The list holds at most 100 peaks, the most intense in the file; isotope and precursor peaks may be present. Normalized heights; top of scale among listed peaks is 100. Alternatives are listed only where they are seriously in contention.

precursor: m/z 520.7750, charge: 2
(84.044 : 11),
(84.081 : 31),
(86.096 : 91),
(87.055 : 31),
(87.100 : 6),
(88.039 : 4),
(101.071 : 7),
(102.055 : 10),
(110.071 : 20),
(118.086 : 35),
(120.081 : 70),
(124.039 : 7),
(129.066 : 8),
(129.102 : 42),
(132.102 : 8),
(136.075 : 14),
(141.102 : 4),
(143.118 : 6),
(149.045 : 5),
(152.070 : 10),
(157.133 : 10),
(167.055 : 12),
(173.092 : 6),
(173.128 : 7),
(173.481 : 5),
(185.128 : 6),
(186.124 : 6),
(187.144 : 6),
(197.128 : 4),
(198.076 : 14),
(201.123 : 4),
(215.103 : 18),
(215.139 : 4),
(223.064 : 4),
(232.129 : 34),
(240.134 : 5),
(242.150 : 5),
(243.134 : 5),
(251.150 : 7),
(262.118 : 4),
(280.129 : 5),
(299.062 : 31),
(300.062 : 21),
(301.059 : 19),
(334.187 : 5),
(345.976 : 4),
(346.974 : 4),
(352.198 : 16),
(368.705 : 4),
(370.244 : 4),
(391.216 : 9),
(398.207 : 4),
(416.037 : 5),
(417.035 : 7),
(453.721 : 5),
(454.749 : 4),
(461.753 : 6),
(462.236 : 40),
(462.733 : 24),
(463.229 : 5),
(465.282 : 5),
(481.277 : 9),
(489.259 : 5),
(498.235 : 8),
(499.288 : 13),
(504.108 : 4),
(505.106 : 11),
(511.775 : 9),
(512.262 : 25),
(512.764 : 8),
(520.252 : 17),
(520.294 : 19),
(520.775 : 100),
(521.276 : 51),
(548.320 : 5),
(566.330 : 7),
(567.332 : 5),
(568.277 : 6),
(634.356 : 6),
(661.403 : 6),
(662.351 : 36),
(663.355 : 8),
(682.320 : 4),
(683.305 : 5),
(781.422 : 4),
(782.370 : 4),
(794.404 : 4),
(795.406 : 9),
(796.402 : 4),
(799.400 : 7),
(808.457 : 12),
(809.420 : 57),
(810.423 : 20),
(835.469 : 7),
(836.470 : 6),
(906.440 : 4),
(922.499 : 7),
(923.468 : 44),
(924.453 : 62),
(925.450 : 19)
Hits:
#1 AGIKEYFNV (confidence 99%)
Modified residues: none
Chemical formula: C49H73N11O14
Calculated mass: 1039.5338 Da
Precursor mass error: +1.5 ppm
Cleavages seen: 7 of 8
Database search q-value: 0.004
Residues the ladder does not order: A1-G2
Annotation:
y1 +V	118.086
y2 +N	232.129
y6	799.400
b2 +AG	129.066
b3 +I	242.150
b4 +K	370.244
b5 +E	499.288
b6 +Y	662.351
b7 +F	809.420
b8 +N	923.468
b8^2+	462.236
y2-NH3	215.103
y6-NH3	782.370
b5-H2O	481.277
b8-NH3	906.440
b8-NH3^2+	453.721
a2	101.071
a6	634.356
a7	781.422
precursor-NH3^2+	512.262
precursor^2+	520.775
internal FN	262.118
internal KEYF	568.277
imm(E-H2O)	84.044
imm(K-NH3)	84.081
imm(L/I)	86.096
imm(N)	87.055
imm(E)	102.055
imm(F)	120.081
imm(Y)	136.075
imm(L/I) iso1	87.100
precursor-NH3^2+ iso1	512.764
precursor^2+ iso1	521.276
b6 iso1	663.355
b7 iso1	810.423

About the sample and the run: Sample origin: Homo sapiens. Sample conditions: run type: fraction series; strain: SK-N-MC expressing HLA-A*02:01; material: cells; health: Ewing sarcoma; treatment: interferon gamma; dose: 100 IU/mL; time: 24 h; extract: HLA class I peptides (bb7.2 immunoprecipitation); fraction: 3. No digest: the peptides were measured without adding a protease. Measured on Orbitrap Fusion (HCD).